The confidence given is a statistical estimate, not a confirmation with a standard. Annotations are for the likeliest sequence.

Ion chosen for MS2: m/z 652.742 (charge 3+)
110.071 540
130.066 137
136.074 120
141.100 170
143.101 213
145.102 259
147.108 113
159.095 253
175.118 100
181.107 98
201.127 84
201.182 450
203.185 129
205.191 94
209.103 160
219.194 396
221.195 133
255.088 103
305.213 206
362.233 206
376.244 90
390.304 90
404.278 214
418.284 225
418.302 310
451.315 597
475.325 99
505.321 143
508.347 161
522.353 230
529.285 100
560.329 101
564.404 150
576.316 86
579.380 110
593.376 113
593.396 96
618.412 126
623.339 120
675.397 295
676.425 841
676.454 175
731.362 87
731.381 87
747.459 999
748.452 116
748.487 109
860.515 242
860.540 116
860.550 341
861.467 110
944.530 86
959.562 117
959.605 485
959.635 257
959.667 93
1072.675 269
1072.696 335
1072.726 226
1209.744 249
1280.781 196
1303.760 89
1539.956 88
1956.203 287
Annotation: 451.315 [y1], 508.347 [y2], 579.380 [y3], 676.425 [y4], 418.302 [b1], 505.321 [b2], 618.412 [b3], 747.459 [b4], 860.540 [b5], 959.605 [b6], 1072.696 [b7], 1209.744 [b8], 1280.781 [b9], 390.304 [a1], 1956.203 [parent], 110.071 [imm(H)], 305.213 [cleaved tag]
Proposed sequence: [+304.2054]-LSIEIVIHAPAGK[+304.2054]
How sure: 99%
Modifications: an iTRAQ 8-plex tag on the N-terminus and an iTRAQ 8-plex tag on K13
Calculated monoisotopic mass: 1955.2029 Da
Cleavages seen: 12 of 12
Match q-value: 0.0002

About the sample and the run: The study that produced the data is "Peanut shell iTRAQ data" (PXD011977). The sample was obtained from Arachis hypogaea. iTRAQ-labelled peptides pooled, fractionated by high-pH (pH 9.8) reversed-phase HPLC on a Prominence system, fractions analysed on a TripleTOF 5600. Proteolysis: trypsin. Instrument of acquisition: TripleTOF 5600.